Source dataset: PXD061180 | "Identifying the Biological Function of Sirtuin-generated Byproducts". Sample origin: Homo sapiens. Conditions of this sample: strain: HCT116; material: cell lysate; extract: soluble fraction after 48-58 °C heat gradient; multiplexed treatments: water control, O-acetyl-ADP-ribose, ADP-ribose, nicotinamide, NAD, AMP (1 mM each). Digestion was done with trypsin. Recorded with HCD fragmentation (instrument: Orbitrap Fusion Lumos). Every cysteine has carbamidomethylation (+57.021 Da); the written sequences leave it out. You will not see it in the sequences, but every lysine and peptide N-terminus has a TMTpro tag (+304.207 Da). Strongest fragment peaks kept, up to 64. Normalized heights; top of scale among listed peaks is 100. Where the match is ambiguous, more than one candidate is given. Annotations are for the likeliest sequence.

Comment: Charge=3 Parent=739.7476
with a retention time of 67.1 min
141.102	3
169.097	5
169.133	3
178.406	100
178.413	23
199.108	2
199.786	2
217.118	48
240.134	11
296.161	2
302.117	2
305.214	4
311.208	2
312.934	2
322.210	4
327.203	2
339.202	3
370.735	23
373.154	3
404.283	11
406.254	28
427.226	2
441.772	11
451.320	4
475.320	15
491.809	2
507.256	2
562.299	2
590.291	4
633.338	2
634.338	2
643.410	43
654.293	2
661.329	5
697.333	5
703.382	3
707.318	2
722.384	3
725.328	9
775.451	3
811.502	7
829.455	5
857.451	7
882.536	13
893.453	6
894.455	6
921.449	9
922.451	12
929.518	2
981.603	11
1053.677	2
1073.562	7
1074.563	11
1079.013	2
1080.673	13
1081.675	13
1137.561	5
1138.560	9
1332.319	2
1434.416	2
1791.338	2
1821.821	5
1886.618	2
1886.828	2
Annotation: y2 217.118, y12 1137.561, b1 404.283, b2 475.320, b4 643.410, b6 811.502, b7 882.536, b8 981.603, b9 1080.673, y2-H2O 199.108, y12-CH4SO 1073.562, internal APA 240.134, internal PPT 296.161, internal PGM[Oxidation] 302.117, internal PAAV 339.202, internal PGM[Oxidation]A 373.154, internal PPTGPG 507.256, intact tag 305.214, b9 iso1 1081.675
Suggested sequence: VAPAPAAVVPPTGPGM[Oxidation]APVPT, 70%; VAPAPAAVVPPTGP[Oxidation]GMAPVPT, 15%
Measured neutral mass: 2216.221 Da